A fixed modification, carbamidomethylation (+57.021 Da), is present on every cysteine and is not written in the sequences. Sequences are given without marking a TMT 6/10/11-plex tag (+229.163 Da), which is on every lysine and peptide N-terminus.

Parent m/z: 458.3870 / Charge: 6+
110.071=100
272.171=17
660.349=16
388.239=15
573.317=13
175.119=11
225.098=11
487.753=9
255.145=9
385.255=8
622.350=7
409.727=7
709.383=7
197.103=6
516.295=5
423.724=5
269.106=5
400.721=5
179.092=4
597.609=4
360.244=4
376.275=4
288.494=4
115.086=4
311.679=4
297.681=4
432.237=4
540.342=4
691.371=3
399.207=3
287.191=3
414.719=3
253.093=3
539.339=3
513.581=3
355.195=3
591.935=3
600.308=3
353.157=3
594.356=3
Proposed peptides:
#1 GTPHSHQPQHSDHDASHSGMLPR | high, 99%
Mods: only the fixed ones | Molecular formula: C111[13C]4H174N39[15N]O37S | Monoisotopic mass: 2744.2789 Da | Precursor error: -0.2 ppm | Share of listed intensity explained: 85% | Protein: Glutaminase liver isoform, mitochondrial (Gls2, Q571F8) | Location: 49-71 | Organism: Mus musculus | Measured neutral mass: 2744.278 Da | Residues the ladder does not order: P3-H4, P8-Q9, H10-D12, H13-D14, A15-S16
Fragment matches:
110.071=100 (imm(H))
272.171=17 (y2)
660.349=16 (y6)
388.239=15 (b2)
573.317=13 (y5)
175.119=11 (y1)
225.098=11 (HS internal)
487.753=9 (b7²⁺)
255.145=9 (y2-NH3)
385.255=8 (y3)
622.350=7 (b4)
409.727=7 (?)
709.383=7 (b5)
197.103=6 (HS-CO internal)
516.295=5 (y4)
423.724=5 (b6²⁺)
269.106=5 (?)
400.721=5 (?)
179.092=4 (?)
597.609=4 (b14³⁺)
360.244=4 (a2)
376.275=4 (?)
288.494=4 (?)
115.086=4 (?)
311.679=4 (b4²⁺)
297.681=4 (?)
432.237=4 (?)
540.342=4 (?)
691.371=3 (b5-H2O)
399.207=3 (y7²⁺)
287.191=3 (b1)
414.719=3 (b6-H2O²⁺)
253.093=3 (DH internal)
539.339=3 (?)
513.581=3 (b12³⁺)
355.195=3 (b5²⁺)
591.935=3 (?)
600.308=3 (b9²⁺)
353.157=3 (SHQ internal)
594.356=3 (a4)

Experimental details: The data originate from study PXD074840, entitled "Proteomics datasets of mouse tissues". The sample comes from Mus musculus. Experimental condition: strain: C57BL/6N; sex: male and female mixed in TMT set. The protein sample was treated with trypsin for digestion. Instrument: Orbitrap Exploris 240; fragmentation: HCD.